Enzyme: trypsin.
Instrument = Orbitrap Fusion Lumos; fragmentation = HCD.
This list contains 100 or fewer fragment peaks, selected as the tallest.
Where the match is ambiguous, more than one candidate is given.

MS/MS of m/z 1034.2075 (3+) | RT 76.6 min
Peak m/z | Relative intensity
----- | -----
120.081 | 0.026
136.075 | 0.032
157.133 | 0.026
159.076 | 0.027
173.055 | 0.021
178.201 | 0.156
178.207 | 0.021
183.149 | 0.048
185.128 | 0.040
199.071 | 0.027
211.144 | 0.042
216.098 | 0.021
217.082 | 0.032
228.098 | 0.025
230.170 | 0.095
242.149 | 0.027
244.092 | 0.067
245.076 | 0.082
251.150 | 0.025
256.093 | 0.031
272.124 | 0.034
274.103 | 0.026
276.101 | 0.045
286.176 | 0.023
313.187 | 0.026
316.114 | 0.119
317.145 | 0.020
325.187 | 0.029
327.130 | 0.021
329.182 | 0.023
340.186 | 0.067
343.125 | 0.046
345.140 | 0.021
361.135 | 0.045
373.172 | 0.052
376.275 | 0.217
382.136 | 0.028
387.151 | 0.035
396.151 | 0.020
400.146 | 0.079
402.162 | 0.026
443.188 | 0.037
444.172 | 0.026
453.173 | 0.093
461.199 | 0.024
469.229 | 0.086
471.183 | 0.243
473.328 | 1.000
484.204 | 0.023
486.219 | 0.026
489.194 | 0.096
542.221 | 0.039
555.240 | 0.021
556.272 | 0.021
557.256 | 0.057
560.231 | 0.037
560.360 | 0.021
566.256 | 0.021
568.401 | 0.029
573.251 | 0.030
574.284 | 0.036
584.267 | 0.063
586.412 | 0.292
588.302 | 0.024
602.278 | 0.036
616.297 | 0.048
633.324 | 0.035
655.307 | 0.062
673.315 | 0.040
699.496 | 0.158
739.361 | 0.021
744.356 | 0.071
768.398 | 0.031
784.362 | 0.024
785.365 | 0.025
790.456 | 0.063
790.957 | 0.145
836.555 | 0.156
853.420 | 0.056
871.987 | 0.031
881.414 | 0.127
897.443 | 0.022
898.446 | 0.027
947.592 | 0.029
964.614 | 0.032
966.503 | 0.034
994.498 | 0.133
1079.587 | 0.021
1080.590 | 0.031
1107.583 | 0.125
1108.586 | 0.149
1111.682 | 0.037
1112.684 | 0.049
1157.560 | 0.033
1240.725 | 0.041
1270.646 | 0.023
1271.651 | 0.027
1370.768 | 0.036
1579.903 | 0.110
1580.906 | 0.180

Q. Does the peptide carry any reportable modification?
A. Yes, it carries a TMT 6/10/11-plex tag on K27.

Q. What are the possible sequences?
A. SGTDGAIALTGVDEAYPLEEFQHLLPK[+229.1629], very high, 99%

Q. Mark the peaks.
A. y1 at 376.275, y2 at 473.328, y3 at 586.412, y4 at 699.496, y5 at 836.555, y6 at 964.614, y7 at 1111.682, y8 at 1240.725, y11 at 1579.903, y11(2+) at 790.456, y12(2+) at 871.987, y17(2+) at 1107.583, b4 at 361.135, b6 at 489.194, b7 at 602.278, b8 at 673.315, y3-H2O at 568.401, y6-NH3 at 947.592, b3-H2O at 228.098, b4-H2O at 343.125, b5-H2O at 400.146, b6-H2O at 471.183, b7-H2O at 584.267, b8-H2O at 655.307, a6 at 461.199, a7 at 574.284, int(AI-CO) at 157.133, int(GT) at 159.076, int(DG) at 173.055, int(PL-CO) at 183.149, int(AI) at 185.128, int(TD-H2O) at 199.071, int(PL) at 211.144, int(TD) at 217.082, int(GAI) at 242.149, int(DGA) at 244.092, int(DE) at 245.076, int(HL) at 251.150, int(GTD-H2O) at 256.093, int(GVD) at 272.124, int(GTD) at 274.103, int(ALT) at 286.176, int(GAIA) at 313.187, int(DEA) at 316.114, int(PLE) at 340.186, int(TDGA) at 345.140, int(TGVD) at 373.172, int(PLEE) at 469.229, int(PLEEF) at 616.297, int(PLEEFQ) at 744.356, immonium F at 120.081, immonium Y at 136.075, whole tag at 230.170, y7 M+1 at 1112.684, y11 M+1 at 1580.906

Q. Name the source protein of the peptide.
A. Xaa-Pro aminopeptidase 3 (Xpnpep3, B7ZMP1), residues 168 to 194.

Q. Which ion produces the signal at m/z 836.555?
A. You are looking at y5 at m/z 836.555, which corresponds to the last 5 residues (HLLPK), charge 1+.